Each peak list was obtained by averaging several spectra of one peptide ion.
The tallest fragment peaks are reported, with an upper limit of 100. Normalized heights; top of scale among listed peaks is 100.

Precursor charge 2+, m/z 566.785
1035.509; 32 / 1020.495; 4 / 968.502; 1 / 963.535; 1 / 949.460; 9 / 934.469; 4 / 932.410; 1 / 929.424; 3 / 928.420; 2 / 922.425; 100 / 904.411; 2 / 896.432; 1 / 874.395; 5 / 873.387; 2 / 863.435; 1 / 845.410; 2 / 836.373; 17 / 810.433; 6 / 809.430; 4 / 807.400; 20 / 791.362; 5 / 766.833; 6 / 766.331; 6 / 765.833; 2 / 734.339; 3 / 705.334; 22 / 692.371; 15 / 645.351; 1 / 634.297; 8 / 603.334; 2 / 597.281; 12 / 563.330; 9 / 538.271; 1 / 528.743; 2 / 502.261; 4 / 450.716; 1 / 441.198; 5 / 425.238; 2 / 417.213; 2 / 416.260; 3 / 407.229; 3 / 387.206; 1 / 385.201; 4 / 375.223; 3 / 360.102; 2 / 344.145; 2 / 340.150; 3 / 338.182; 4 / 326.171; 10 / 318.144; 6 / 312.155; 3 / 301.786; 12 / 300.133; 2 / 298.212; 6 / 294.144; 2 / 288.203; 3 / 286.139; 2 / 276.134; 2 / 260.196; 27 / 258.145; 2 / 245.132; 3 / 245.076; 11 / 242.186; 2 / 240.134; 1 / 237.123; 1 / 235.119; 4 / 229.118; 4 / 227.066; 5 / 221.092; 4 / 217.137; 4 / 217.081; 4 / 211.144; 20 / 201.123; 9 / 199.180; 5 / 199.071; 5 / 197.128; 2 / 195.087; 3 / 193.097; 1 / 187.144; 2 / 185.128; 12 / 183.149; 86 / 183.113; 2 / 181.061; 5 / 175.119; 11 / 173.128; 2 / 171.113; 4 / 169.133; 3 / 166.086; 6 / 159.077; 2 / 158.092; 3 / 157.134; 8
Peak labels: 175.119 -> y1; 288.203 -> y2; 416.260 -> y3; 563.330 -> y4; 692.371 -> y5; 807.400 -> y6; 922.425 -> y7; 1035.509 -> y8; 211.144 -> b2; 326.171 -> b3; 441.198 -> b4; 158.092 -> y1-17; 904.411 -> y7-18; 183.149 -> a2; 201.123 -> int(ID-28); 217.081 -> int(DE-28); 227.066 -> int(DE-18); 229.118 -> int(ID); 245.076 -> int(DE); 276.134 -> int(FQ); 344.145 -> int(IDD); 360.102 -> int(DDE)
First choice: PIDDEFQLR (99%)
Modified residues: none
Elemental formula: C50H77N13O17
Intensity explained: 54%
Backbone bonds with an ion: 8 of 8
Species: Escherichia coli

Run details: The specimen is from Escherichia coli. The peptide ions were fragmented by HCD.